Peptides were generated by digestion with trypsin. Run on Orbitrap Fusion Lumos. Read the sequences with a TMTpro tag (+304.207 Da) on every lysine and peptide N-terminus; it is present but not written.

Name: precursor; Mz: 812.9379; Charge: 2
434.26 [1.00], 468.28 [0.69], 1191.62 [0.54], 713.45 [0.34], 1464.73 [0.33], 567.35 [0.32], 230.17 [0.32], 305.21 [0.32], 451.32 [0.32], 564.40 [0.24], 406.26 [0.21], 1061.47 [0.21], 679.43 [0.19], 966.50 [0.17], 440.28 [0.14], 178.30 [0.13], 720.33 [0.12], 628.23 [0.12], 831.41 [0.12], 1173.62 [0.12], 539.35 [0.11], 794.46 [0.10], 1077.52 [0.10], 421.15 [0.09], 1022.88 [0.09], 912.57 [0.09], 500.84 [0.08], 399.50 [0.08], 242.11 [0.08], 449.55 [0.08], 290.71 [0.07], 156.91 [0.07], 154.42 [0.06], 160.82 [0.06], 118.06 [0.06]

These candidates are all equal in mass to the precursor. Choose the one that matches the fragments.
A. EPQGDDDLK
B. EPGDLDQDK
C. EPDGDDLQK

Which one? A, EPQGDDDLK.

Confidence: 0.99
Marked peaks: 305.21 (whole tag); 406.26 (a1); 434.26 (b1); 451.32 (y1); 564.40 (y2); 628.23 (PQGDDD internal); 679.43 (y3); 794.46 (y4); 831.41 (b5); 966.50 (y6); 1061.47 (b7); 1077.52 (y7-NH3); 1173.62 (y8-H2O); 1191.62 (y8)